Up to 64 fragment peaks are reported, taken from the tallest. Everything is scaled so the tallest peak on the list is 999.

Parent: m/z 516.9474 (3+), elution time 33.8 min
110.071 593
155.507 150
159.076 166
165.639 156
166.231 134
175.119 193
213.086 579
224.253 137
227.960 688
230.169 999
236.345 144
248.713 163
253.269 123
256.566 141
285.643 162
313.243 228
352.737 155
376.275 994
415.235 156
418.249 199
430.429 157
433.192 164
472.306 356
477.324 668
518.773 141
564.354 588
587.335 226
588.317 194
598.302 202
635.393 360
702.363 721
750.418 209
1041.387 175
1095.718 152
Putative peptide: NK[TMT6plex]DDPDASTK[TMT6plex]
Confidence: confident, 99%
PTMs: a TMT 6/10/11-plex tag on K2 and a TMT 6/10/11-plex tag on K10 | Theoretical neutral mass: 1547.8197 Da | Share of listed intensity explained: 59% | Backbone bonds with an ion: 8 of 9 | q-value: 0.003 | Protein match: DnaJ homolog shv (shv, Q9VPQ2) | Protein positions: 57-66 | Protein's organism: Drosophila melanogaster | Order not shown by the fragments: N1-K2
Explained peaks: 376.275 [y1]; 477.324 [y2]; 564.354 [y3]; 635.393 [y4]; 750.418 [y5]; 472.306 [b2]; 587.335 [b3]; 702.363 [b4]; 415.235 [y6-H2O(2+)]; 159.076 [internal AS]; 213.086 [internal DP]; 588.317 [internal K[TMT6plex]DD]; 230.169 [whole tag]

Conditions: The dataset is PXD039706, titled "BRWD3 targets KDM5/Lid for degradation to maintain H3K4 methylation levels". Origin (species): Drosophila melanogaster. Recorded for this sample: material: embryos; time: 18-24 h after egg laying; extract: anti-HA immunoprecipitation; mixed conditions: BRWD3-HA IP and Oregon-R control IP, 3 replicates each. Proteins were proteolysed with trypsin. Precursors were fragmented using HCD; instrument: Orbitrap Fusion.